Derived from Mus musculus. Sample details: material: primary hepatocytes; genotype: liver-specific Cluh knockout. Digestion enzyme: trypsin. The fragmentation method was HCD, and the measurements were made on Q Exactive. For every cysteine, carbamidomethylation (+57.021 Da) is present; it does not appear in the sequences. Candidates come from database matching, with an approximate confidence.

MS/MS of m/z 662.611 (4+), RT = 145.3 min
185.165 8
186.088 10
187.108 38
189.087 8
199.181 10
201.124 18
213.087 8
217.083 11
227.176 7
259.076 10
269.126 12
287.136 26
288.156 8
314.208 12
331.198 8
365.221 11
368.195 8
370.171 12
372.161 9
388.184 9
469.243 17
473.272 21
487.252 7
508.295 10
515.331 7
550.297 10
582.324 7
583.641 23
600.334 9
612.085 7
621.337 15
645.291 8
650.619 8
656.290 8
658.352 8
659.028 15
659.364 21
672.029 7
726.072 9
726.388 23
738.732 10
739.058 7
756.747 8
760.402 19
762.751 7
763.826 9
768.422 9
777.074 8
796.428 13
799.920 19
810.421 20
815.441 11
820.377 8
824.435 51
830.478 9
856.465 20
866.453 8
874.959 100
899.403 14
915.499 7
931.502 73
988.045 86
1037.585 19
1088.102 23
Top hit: SVTGQTVLITGAGHGIGRLTAYEFAK
Match probability: 90%
Elemental formula: C118H191N33O36 | Share of listed intensity explained: 61% | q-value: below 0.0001 | Taxon: Mus musculus | Measured neutral mass: 2646.415 Da | Residues the ladder does not order: S1-V2, G11-A12, G13-E23, F24-K26
Assigned peaks:
* 186.088 = int GQ
* 187.108 = b(2)
* 199.181 = int LI-CO
* 201.124 = y(2)-NH3
* 227.176 = int LI
* 269.126 = int TGQ-H2O
* 287.136 = int TGQ
* 288.156 = b(3)
* 314.208 = int TVL
* 365.221 = y(3)
* 388.184 = int TGQT
* 583.641 = y(17)+++
* 621.337 = y(18)+++
* 658.352 = precursor-NH3++++
* 659.028 = y(19)+++
* 659.364 = y(19)+++ isotope
* 760.402 = y(14)++
* 768.422 = y(22)+++
* 824.435 = y(16)++
* 866.453 = y(17)-NH3++
* 874.959 = y(17)++
* 931.502 = y(18)++
* 988.045 = y(19)++
* 1037.585 = y(20)++
* 1088.102 = y(21)++